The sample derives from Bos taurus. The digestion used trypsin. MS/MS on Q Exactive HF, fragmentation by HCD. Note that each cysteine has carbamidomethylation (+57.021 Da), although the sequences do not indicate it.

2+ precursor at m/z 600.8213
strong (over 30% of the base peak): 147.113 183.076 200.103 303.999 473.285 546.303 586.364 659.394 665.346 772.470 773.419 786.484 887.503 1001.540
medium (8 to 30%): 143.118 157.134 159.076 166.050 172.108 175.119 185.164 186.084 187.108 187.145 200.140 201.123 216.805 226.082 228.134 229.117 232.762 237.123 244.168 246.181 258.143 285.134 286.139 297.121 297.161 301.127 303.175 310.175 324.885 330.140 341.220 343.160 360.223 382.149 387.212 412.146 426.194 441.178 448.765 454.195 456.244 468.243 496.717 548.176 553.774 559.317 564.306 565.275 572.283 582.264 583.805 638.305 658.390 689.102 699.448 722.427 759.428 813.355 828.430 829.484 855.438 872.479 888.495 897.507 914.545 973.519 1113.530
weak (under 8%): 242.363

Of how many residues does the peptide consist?
10 amino acid residues.

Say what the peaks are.
y1+ = 147.113, a2+ = 172.108, b2-NH3+ = 183.076, b2+ = 200.103, y2+ = 246.181, b3-NH3+ = 297.121, int(NDL) = 343.160, y3+ = 360.223, b4-NH3+ = 412.146, int(NDLI) = 456.244, y4+ = 546.303, y6+ = 772.470, y7+ = 887.503, y8+ = 1001.540

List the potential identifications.
AQNDLIWNVK - confident, 99%

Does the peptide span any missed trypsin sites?
Missed sites: 0.